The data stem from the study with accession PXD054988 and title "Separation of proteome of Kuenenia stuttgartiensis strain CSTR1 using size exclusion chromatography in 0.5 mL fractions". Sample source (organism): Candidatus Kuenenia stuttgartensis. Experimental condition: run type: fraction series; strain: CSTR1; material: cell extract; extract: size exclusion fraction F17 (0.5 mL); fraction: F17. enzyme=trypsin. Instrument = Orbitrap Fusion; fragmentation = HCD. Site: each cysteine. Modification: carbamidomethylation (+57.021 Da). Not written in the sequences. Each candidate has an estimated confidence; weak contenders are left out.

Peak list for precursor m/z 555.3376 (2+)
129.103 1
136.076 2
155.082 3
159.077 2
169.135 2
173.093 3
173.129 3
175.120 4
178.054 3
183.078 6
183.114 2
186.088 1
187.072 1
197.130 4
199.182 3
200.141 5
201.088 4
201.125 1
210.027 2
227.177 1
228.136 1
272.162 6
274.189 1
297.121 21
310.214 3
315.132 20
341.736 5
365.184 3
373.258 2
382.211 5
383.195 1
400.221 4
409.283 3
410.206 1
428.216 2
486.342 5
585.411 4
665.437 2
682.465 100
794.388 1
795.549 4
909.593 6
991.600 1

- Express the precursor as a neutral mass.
  1108.661 Da, where the mass equals 2 times (m/z − 1.00728).

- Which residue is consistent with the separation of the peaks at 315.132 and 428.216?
  The spacing of 113.084 matches leucine or isoleucine (L/I), whose residue mass is 113.084.

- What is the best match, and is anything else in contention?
  EANIPVIVVR, 99%

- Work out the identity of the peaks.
    169.135 internal PV-CO
  173.093 a2+
  175.120 y1+
  183.078 b2-H2O+
  186.088 internal AN
  197.130 internal PV
  200.141 internal NI-CO
  201.088 b2+
  228.136 internal NI
  274.189 y2+
  297.121 b3-H2O+
  310.214 internal IPV
  315.132 b3+
  341.736 y6++
  373.258 y3+
  400.221 a4+
  409.283 internal PVIV
  410.206 b4-H2O+
  428.216 b4+
  486.342 y4+
  585.411 y5+
  665.437 y6-NH3+
  682.465 y6+
  795.549 y7+
  909.593 y8+

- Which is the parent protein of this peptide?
  Hypothetical phosphotransacetylase protein (pta, Q1Q1N4, Kuenenia stuttgartiensis), residues 298 to 307; the same sequence is also encoded elsewhere (other genes: 1).

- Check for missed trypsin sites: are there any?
  None.